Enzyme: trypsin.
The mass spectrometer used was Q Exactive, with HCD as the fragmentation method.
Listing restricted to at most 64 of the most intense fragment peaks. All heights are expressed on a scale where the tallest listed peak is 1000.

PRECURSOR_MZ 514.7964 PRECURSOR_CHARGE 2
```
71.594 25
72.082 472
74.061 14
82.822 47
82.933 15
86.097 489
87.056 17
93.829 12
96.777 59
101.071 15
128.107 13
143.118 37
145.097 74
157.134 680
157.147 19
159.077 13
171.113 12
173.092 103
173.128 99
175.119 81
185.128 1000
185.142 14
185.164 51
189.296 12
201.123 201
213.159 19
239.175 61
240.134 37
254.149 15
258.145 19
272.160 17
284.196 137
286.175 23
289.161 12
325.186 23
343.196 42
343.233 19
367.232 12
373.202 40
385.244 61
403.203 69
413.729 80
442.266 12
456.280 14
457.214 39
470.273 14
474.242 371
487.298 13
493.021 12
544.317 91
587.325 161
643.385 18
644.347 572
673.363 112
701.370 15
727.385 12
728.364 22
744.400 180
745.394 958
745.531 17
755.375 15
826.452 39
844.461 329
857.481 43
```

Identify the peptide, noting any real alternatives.
ALVTGIANNR
Est. probability: 99%

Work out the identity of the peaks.
y1: 175.119
y2: 289.161
y3: 403.203
y4: 474.242
y5: 587.325
y6: 644.347
y7: 745.394
y7++: 373.202
y8: 844.461
b2: 185.128
b3: 284.196
b4: 385.244
b5: 442.266
y4-NH3: 457.214
y7-H2O: 727.385
y7-NH3: 728.364
y8-H2O: 826.452
y8-H2O++: 413.729
y9-H2O++: 470.273
b4-H2O: 367.232
a2: 157.134
int(GI-CO): 143.118
int(TG): 159.077
int(GI): 171.113
int(VT-CO): 173.128
int(LV-CO): 185.164
int(VT): 201.123
int(LV): 213.159
int(VTG-H2O): 240.134
int(TGI-H2O): 254.149
int(VTG): 258.145
int(TGI): 272.160
int(TGIA): 343.196
imm V: 72.082
imm T: 74.061
imm L/I: 86.097
imm N: 87.056

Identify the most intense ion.
m/z 185.128, ion b2, the first 2 residues (AL), charge 1+.

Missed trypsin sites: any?
No missed sites.

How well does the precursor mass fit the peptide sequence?
m/z calculated: 514.7960. Resulting error: +0.8 ppm.